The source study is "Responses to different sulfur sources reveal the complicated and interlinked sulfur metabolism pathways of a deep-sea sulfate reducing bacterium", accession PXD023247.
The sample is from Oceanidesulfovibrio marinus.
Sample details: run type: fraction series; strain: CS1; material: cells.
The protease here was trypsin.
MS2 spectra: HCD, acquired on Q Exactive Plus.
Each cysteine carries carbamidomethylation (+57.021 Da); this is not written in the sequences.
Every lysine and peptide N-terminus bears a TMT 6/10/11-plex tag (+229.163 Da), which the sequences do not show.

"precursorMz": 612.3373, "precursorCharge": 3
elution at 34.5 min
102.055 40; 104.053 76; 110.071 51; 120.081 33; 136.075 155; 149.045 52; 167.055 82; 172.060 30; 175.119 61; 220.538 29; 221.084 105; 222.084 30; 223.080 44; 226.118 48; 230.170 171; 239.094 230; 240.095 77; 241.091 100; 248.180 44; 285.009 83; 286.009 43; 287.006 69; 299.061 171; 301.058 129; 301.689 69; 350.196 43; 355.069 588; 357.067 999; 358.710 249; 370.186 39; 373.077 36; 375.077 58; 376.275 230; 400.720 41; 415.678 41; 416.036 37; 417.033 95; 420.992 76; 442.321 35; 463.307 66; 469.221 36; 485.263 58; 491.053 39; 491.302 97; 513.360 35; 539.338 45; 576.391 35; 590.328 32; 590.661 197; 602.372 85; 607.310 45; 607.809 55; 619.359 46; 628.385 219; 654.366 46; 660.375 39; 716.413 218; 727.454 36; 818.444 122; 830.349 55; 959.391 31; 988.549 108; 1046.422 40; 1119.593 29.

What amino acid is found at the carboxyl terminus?
Lysine (K)

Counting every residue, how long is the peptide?
Residues: 13.

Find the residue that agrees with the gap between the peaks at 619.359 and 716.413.
The gap comes to 97.054. The residue that fits is proline (P), residue mass 97.053.

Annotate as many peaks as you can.
imm. M 104.053, tag ion 230.170, y4-NH3^2 350.196, y4^2 358.710, y1 376.275, y2 491.302, y3 619.359, b4 660.375, y4 716.413, b6 818.444, b8 988.549, b9 1119.593

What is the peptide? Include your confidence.
TITDTGIGMPQDK, probability 0.99

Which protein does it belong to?
histidine kinase (E8L03_19595, A0ABX6NK05), residues 709 to 721 (other genes whose proteins hold it: 1).

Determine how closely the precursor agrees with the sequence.
The mass error is -0.6 ppm, as the calculated m/z is 612.3377.

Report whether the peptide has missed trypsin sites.
None were missed.

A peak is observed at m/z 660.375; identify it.
Ion: b4. m/z: 660.375. Corresponds to the first 4 residues (TITD), charge 1+.